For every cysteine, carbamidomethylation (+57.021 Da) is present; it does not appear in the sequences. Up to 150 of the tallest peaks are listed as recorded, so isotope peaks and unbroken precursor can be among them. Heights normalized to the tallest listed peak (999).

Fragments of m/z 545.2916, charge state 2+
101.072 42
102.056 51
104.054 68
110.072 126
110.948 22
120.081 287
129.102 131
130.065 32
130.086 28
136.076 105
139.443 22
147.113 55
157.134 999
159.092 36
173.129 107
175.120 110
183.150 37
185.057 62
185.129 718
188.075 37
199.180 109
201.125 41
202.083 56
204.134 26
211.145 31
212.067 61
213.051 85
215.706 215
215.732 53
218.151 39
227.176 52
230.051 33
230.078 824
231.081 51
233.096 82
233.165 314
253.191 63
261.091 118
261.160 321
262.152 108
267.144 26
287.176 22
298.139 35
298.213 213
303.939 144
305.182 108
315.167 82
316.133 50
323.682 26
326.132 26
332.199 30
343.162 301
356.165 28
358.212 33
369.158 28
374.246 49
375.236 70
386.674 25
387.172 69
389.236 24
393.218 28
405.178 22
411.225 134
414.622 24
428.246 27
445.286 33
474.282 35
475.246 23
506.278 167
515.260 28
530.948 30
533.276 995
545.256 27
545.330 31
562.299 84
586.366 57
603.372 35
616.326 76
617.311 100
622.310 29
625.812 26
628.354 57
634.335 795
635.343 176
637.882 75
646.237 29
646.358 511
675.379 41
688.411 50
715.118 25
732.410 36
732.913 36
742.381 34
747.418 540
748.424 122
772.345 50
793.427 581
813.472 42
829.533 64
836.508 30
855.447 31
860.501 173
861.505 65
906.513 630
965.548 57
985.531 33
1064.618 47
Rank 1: DNLIQMLSR
Match confidence: almost certain
Modifications: none; Chemical formula: C45H80N14O15S; Mass error: +3.5 ppm; Intensity explained: 31%; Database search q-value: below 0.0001; Measured neutral mass: 1088.569 Da; Stretches of unproven order: D1-N2
Explained peaks:
m/z 101.072: imm. Q
m/z 104.054: imm. M
m/z 175.120: y1
m/z 202.083: a2
m/z 212.067: b2-H2O
m/z 213.051: b2-NH3
m/z 230.078: b2
m/z 231.081: b2 isotope
m/z 262.152: y2
m/z 315.167: a3
m/z 326.132: b3-NH3
m/z 343.162: b3
m/z 358.212: y3-NH3
m/z 375.236: y3
m/z 506.278: y4
m/z 616.326: y5-H2O
m/z 617.311: y5-NH3
m/z 634.335: y5
m/z 635.343: y5 isotope
m/z 747.418: y6
m/z 748.424: y6 isotope
m/z 860.501: y7
m/z 861.505: y7 isotope
Another precursor seems to contribute: AILFLPMSAK/2 at m/z 545.82, with y1 147.113, b2 185.129, y2 218.151, b3 298.213, y3 305.182, y5 533.276, y6 646.358, y7 793.427, y8 906.513

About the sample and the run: Source organism: Mus musculus. Digestion of the proteins employed trypsin. The fragmentation method was HCD, and the measurements were made on Q Exactive HF-X.